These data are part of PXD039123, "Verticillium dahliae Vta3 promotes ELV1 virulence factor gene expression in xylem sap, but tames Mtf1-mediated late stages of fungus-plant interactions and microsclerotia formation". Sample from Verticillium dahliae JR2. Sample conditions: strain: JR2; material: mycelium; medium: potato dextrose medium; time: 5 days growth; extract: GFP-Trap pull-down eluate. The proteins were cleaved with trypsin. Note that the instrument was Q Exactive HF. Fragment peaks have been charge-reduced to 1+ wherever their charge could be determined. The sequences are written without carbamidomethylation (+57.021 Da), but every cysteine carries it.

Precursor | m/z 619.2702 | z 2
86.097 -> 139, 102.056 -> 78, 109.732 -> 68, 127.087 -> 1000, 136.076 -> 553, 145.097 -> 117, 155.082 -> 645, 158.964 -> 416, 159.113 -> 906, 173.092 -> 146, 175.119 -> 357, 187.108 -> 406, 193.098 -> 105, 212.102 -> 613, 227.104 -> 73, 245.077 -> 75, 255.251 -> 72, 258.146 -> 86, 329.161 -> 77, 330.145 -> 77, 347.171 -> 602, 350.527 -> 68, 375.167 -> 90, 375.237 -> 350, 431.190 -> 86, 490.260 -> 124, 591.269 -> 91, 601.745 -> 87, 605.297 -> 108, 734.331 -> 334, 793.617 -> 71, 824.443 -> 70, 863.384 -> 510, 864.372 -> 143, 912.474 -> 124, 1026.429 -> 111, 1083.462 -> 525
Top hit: GPGYEEDDSIR
Conf.: almost certain
Elemental formula: C51H76N14O22
Mass error: -0.0 ppm
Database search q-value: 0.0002
Observed mass: 1236.526 Da
Residues the ladder does not order: G1-P2, S9-I10
Peaks accounted for: y1 at 175.119 | y3 at 375.237 | y4 at 490.260 | y5 at 605.297 | y6 at 734.331 | y7 at 863.384 | y8 at 1026.429 | y9 at 1083.462 | b2 at 155.082 | b3 at 212.102 | b4 at 375.167 | a2 at 127.087 | a4 at 347.171 | int. ED at 245.077 | imm. L/I at 86.097 | imm. E at 102.056 | imm. Y at 136.076